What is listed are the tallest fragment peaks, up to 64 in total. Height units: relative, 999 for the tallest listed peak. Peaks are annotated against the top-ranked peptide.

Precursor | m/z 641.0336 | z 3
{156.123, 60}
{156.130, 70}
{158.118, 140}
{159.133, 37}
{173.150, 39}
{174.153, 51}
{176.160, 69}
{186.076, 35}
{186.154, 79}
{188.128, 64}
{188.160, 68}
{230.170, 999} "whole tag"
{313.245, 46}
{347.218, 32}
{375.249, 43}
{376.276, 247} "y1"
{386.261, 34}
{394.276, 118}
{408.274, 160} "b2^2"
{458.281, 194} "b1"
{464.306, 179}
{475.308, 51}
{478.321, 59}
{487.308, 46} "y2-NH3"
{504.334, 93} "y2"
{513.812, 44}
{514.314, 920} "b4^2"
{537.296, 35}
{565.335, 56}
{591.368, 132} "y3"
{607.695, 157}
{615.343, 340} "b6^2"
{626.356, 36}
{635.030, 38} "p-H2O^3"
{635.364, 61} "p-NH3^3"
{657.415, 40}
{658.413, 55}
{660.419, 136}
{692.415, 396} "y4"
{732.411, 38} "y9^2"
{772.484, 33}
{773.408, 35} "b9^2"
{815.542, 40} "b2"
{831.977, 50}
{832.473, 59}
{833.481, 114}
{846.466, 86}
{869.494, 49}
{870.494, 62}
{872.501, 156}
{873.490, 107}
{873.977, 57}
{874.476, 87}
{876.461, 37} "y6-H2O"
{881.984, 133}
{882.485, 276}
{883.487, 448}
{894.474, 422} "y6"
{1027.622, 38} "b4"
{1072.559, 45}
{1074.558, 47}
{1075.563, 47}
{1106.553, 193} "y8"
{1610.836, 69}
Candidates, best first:
  (tmt)-K(succ)K(tmt)PDSDTSQK(tmt) - 90%
Calculated monoisotopic mass: 1920.0773 Da
Precursor mass error: +0.9 ppm
Explained intensity: 54%
Cleavages seen: 7 of 9
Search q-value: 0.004
Precursor neutral mass: 1920.079 Da
Order taken from the database: P3-D4, S5-D6

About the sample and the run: The analysed material came from Mus musculus. Conditions of this sample: strain: C57BL/6 background; material: tibialis anterior muscle; health: mixed: healthy and Duchenne muscular dystrophy models; time: 16 weeks of age; multiplexed genotypes: wild type, mdx, mdx52 (3 mice each); fraction: IEF fraction 49. Protease: trypsin. Spectra were acquired by HCD fragmentation; the instrument was Q Exactive.